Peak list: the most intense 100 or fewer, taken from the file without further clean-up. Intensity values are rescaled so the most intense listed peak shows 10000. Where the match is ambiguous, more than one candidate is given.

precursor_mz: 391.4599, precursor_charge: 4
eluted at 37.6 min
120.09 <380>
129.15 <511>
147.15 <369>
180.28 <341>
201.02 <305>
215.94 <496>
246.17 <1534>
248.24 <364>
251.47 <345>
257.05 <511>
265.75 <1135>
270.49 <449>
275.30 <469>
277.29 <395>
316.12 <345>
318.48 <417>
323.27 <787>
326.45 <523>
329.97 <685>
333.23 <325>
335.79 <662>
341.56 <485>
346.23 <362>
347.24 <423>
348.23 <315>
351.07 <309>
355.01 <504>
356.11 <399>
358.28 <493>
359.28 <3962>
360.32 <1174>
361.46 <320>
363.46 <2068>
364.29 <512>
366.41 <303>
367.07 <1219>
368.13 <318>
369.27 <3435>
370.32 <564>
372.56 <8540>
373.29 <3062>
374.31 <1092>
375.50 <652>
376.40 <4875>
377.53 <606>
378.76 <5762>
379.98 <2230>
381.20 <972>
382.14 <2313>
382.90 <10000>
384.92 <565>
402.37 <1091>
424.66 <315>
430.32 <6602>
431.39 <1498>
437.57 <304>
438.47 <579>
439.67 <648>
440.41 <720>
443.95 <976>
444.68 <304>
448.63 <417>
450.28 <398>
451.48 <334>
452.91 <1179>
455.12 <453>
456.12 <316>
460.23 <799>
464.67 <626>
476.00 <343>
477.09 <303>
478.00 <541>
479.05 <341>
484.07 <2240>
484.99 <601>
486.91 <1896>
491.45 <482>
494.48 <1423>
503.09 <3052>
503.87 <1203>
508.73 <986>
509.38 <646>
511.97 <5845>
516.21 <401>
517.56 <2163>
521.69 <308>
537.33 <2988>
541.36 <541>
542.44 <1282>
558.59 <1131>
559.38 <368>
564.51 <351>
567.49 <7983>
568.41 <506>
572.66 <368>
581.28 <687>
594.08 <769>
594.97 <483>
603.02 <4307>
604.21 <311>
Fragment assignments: 147.15 is y1 +K; 246.17 is y2 +V; 359.28 is y3 +L; 430.32 is y4 +A; 517.56 is y9(2+); 265.75 is b5(2+); 452.91 is b8(2+) +DKM; 503.09 is b9(2+) +T; 567.49 is b10(2+) +Q; 603.02 is b11(2+) +A; 494.48 is b9-H2O(2+); 402.37 is b4 or b11(3+); 360.32 is y3 isotope; 431.39 is y4 isotope
Leading candidate: SKADQDKMTQALVK
Estimated confidence: 99%
Theoretical neutral mass: 1561.8134 Da | Precursor error: -1.9 ppm | Share of listed intensity explained: 28% | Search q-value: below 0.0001 | Protein: Elongation factor G (fusA, A6QEJ9) | Residues: 416-429 | Taxon: Staphylococcus aureus

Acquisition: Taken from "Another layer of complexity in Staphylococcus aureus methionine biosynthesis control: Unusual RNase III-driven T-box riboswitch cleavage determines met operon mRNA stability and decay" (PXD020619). Sample origin: Staphylococcus aureus subsp. aureus str. Newman. Proteins were cut into peptides with trypsin. Acquired with CID fragmentation. Fragment m/z values are accurate only to about 0.5.